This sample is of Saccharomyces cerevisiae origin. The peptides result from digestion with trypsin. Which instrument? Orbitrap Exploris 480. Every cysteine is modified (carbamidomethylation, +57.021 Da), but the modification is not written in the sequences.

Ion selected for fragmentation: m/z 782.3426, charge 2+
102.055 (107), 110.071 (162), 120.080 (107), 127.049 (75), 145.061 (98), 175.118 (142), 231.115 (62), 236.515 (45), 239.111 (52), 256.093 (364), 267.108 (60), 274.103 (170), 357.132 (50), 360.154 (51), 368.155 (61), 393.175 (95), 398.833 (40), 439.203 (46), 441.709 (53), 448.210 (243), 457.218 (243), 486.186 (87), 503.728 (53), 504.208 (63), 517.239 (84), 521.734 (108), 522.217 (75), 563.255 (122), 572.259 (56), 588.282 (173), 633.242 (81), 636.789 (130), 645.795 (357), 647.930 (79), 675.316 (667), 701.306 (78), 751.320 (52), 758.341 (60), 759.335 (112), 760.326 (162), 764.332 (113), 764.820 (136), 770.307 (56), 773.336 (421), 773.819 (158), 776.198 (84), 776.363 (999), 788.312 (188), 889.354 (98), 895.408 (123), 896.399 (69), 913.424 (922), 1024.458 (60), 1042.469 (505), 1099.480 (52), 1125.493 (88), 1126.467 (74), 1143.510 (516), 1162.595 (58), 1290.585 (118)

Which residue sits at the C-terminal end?
Arginine [R].

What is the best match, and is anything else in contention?
GSEFTEHTSANNNR
ID confidence: 0.99

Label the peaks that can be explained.
y1 175.118
y4 517.239
y5 588.282
y6 675.316
y7 776.363
y8 913.424
y8 2+ 457.218
y9 1042.469
y9 2+ 521.734
y10 1143.510
y10 2+ 572.259
y11 1290.585
y11 2+ 645.795
b2 145.061
b3 274.103
b5 522.217
b7 788.312
b8 889.354
y7-H2O 758.341
y7-NH3 759.335
y8-H2O 895.408
y8-NH3 896.399
y8-H2O 2+ 448.210
y9-H2O 1024.458
y10-H2O 1125.493
y10-NH3 1126.467
y10-H2O 2+ 563.255
y11-H2O 2+ 636.789
y12-H2O 2+ 701.306
b2-H2O 127.049
b3-H2O 256.093
b5-H2O 504.208
b6-H2O 633.242
b7-H2O 770.307
a7 760.326
precursor-H2O 2+ 773.336
precursor-NH3 2+ 773.819
internal-HT 239.111
internal-EH 267.108
internal-TEH 368.155
immonium E 102.055
immonium H 110.071
immonium F 120.080

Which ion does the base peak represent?
mz=776.363; ion=y7; description=the last 7 residues (TSANNNR), charge 1+

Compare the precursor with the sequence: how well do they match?
Using the theoretical m/z of 782.3428, one obtains an error of -0.2 ppm.

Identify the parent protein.
Single-stranded DNA-binding protein RIM1, mitochondrial (RIM1, P32445), residues 29 to 42.

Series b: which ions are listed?
b2, b3, b5, b7 and b8.